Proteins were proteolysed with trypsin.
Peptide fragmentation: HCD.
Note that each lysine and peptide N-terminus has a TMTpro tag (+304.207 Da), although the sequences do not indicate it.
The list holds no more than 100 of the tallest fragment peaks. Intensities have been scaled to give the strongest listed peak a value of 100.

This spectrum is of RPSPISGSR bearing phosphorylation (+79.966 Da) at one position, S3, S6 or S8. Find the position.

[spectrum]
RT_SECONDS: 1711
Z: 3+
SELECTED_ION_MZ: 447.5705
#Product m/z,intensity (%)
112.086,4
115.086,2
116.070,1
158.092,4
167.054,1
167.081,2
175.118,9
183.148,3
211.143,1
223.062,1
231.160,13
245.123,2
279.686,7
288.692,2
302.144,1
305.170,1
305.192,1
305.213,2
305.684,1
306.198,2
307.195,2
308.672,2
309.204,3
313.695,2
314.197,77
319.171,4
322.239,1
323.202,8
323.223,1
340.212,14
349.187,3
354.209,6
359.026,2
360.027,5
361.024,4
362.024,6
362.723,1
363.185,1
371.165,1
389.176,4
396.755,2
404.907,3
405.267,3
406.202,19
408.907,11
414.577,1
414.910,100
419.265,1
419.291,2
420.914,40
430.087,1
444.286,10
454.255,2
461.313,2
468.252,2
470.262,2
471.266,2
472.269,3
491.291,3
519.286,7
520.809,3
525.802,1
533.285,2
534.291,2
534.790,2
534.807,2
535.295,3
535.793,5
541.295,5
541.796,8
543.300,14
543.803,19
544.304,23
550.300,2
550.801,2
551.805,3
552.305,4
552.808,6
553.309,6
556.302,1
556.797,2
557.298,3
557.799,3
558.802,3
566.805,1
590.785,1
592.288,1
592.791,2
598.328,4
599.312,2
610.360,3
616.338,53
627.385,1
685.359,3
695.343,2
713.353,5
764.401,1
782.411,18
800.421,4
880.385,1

Site: S3. Peptide: RPS[Phospho]PISGSR. On the basis of y4 at 406.202, y5 at 519.286 and y6 at 616.338, the site that fits is S3, not S6. Ion evidence (y4 at 406.202, y5 at 519.286 and y6 at 616.338) fits S3, not S8.

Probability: 99%
Identified fragments:
y1: 175.12
y3: 319.17
y4: 406.20
y5: 519.29
y6: 616.34
y6^2: 308.67
y8: 880.39
b1: 461.31
b1^2: 231.16
b2^2: 279.69
b3^2: 363.19
b5^2: 468.25
y1-NH3: 158.09
y2-NH3: 245.12
y3-NH3: 302.14
y4-NH3: 389.18
y6-H2O: 598.33
y6-NH3: 599.31
y7-H3PO4: 685.36
y8-H3PO4: 782.41
b3-H3PO4: 627.39
b3-H3PO4^2: 314.20
b4-H3PO4^2: 362.72
b5-H3PO4^2: 419.27
b7-H3PO4^2: 491.29
b8-H3PO4^2: 534.81
precursor-H3PO4^3: 414.91
int(PI-CO): 183.15
int(PI): 211.14
immonium R-NH3: 112.09
tag ion: 305.21